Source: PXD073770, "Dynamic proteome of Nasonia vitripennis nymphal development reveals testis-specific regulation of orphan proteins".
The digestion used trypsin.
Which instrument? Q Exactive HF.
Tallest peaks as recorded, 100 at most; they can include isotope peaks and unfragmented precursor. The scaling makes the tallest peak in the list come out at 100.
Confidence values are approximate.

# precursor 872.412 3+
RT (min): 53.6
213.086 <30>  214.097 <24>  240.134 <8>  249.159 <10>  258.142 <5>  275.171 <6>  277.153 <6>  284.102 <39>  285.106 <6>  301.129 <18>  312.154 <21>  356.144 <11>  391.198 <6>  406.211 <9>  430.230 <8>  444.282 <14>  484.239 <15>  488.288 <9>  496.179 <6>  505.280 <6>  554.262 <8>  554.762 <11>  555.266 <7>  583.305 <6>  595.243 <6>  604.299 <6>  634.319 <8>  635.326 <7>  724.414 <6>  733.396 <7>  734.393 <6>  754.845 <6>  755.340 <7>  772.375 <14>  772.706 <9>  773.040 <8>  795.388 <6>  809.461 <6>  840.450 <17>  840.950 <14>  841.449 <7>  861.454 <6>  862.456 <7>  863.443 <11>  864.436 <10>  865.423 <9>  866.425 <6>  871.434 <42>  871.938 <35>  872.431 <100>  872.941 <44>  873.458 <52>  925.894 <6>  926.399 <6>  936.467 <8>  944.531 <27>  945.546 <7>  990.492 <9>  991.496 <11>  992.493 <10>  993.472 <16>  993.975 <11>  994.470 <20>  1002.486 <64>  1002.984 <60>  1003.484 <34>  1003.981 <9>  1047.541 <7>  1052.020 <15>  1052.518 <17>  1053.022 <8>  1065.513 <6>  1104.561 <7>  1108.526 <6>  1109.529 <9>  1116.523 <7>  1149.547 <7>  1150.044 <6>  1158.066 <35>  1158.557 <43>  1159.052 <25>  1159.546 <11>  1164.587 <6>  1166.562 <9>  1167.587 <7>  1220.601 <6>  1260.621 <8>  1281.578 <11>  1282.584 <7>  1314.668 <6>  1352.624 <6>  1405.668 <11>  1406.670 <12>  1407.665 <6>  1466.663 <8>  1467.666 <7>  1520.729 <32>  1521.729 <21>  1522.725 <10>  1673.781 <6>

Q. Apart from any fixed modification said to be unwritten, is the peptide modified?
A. Nope.

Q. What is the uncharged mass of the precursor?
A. Evaluating 3 × (m/z − 1.00728) gives 2614.214 Da.

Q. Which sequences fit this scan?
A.
1. WNPDVPEEKPYMQNYHVNLNK, probability 0.90

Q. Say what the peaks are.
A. y4 (488.288), y6 (724.414), y10 (1260.621), y12 (1520.729), y16(2+) (1002.486), y17(2+) (1052.020), y18(2+) (1109.529), y19(2+) (1158.066), y19(3+) (772.375), b2 (301.129), y11-NH3 (1406.670), y16-H2O(2+) (993.472), y19-NH3(2+) (1149.547), b2-NH3 (284.102), b4-NH3 (496.179), b5-NH3 (595.243), PDV internal (312.154), PEE internal (356.144), PEEK internal (484.239), b2-NH3 M+1 (285.106), y19(3+) M+1 (772.706), y19(3+) M+2 (773.040), y16-H2O(2+) M+1 (993.975), y16-H2O(2+) M+2 (994.470), y16(2+) M+1 (1002.984), y16(2+) M+2 (1003.484), y16(2+) M+3 (1003.981), y17(2+) M+1 (1052.518), y17(2+) M+2 (1053.022), y19-NH3(2+) M+1 (1150.044), y19(2+) M+1 (1158.557), y19(2+) M+2 (1159.052), y19(2+) M+3 (1159.546), y11-NH3 M+1 (1407.665), y12 M+1 (1521.729), y12 M+2 (1522.725)